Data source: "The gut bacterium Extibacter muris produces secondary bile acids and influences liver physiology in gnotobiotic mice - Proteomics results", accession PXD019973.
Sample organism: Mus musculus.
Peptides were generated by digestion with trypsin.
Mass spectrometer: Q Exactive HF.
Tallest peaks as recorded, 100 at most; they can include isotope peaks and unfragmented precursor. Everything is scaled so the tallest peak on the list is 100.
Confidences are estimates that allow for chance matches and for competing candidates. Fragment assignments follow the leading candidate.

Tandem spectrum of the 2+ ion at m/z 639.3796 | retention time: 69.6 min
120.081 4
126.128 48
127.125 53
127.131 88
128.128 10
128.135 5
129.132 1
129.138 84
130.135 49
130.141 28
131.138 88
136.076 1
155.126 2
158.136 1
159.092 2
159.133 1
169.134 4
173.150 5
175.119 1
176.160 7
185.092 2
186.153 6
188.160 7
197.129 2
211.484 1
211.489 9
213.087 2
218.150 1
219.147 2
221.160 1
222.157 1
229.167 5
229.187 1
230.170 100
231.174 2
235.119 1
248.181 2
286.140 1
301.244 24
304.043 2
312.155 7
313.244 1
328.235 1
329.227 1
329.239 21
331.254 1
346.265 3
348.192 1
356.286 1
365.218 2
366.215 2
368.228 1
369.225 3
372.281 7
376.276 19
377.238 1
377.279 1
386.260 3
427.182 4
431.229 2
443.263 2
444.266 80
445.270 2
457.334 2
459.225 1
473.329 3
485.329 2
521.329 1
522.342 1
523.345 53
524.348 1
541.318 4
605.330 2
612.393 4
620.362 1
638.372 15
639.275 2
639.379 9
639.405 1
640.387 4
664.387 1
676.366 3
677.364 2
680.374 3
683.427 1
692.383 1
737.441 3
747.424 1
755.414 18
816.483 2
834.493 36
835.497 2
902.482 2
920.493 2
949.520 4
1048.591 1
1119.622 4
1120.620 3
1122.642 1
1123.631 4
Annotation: {"376.276": "y1 +K(+229.16)", "473.329": "y2 +P", "737.441": "y4 +TY", "369.225": "y4(2+)", "834.493": "y5 +P", "949.520": "y6 +D", "329.239": "b1 +(+229.16)-V", "444.266": "b2 +D", "541.318": "b3 +P", "902.482": "b6 +TYP", "816.483": "y5-H2O", "301.244": "a1", "639.379": "parent(2+)", "185.092": "internal-DP-CO", "213.087": "internal-DP", "459.225": "internal-PTYP", "136.076": "Y immonium", "230.170": "intact tag", "126.128": "reporter", "127.125": "reporter", "127.131": "reporter", "128.128": "reporter", "128.135": "reporter", "129.132": "reporter", "129.138": "reporter", "130.135": "reporter", "130.141": "reporter", "131.138": "reporter", "231.174": "intact tag isotope", "377.279": "y1 isotope", "445.270": "b2 isotope", "835.497": "y5 isotope"}
Candidate peptides:
* (+229.16)-VDPTYPK(+229.16) (0.50)
* (+229.16)-DVPTYPK(+229.16) (0.25)
Precursor neutral mass: 1276.745 Da